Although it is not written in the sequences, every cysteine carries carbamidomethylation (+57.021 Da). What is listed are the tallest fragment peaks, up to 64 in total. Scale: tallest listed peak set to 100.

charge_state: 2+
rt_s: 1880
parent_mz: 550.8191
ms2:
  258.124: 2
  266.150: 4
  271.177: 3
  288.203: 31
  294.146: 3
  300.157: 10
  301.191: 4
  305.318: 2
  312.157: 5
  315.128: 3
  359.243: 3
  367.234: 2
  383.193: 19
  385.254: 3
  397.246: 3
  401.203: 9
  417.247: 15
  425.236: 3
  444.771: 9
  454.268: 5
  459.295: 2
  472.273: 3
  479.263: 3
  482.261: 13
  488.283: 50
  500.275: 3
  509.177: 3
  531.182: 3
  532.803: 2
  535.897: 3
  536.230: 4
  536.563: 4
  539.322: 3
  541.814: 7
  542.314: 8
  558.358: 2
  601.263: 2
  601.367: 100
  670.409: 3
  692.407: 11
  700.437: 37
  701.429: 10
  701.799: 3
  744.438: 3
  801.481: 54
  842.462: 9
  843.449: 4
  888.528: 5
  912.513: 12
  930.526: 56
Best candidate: GIETVLAEIR, 0.99
Modified residues: none
Theoretical neutral mass: 1099.6237 Da
Precursor error: -0.1 ppm
Bonds covered: 7 of 9
Measured neutral mass: 1099.624 Da
Residues whose order the peaks leave open: G1-I2, I9-R10
Annotation: 601.367 y5 | 930.526 y8 | 801.481 y7 | 488.283 y4 | 700.437 y6 | 288.203 y2 | 383.193 b4-H2O | 417.247 y3 | 482.261 b5-H2O | 912.513 y8-H2O | 300.157 b3 | 401.203 b4 | 542.314 p-H2O²⁺ isotope | 541.814 p-H2O²⁺ | 301.191 y5²⁺ | 271.177 y2-NH3 | 500.275 b5

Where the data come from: The protease here was trypsin. MS/MS on Orbitrap Exploris 480, fragmentation by HCD.